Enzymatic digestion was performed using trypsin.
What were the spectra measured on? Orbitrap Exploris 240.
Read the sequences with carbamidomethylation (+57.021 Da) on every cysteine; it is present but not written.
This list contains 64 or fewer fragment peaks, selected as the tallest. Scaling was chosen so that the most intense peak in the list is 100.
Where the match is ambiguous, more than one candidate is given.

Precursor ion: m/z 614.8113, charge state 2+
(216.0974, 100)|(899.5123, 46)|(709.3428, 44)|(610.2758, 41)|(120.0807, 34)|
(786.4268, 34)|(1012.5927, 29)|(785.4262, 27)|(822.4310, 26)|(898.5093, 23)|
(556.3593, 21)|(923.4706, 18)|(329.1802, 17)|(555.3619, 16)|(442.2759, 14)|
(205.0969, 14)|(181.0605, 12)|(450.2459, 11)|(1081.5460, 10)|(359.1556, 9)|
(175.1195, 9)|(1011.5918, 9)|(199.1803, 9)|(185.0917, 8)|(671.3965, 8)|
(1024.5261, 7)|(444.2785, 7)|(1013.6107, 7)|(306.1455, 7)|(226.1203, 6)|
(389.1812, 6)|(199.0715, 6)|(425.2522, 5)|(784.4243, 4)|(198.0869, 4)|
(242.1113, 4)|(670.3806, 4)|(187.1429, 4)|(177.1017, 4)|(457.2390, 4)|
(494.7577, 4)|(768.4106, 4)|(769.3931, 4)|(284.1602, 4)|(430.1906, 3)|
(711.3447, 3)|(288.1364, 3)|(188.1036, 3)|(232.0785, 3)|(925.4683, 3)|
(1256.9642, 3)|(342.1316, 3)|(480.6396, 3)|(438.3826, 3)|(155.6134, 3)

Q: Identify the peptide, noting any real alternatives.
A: FGTTLVCGFAR
ID confidence: 99%
Other possibilities: none found

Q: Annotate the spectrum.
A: imm. F = 120.08; y1 = 175.12; a2 = 177.10; b2 = 205.10; b3-18 = 288.14; b3 = 306.15; b4-18 = 389.18; y4 = 450.25; y5 = 610.28; y6 = 709.34; y7 = 822.43; y8 = 923.47; y9 = 1024.53; y10 = 1081.55

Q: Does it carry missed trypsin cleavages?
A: No, none.

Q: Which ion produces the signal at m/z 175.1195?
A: m/z 175.1195 is due to y1, that is, the last residue (R), charge 1+.

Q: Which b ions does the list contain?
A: b2 and b3.

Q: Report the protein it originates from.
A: Propionyl CoA carboxylase beta subunit (lpg1827, Q5ZUH1, Legionella pneumophila), residues 323 to 333.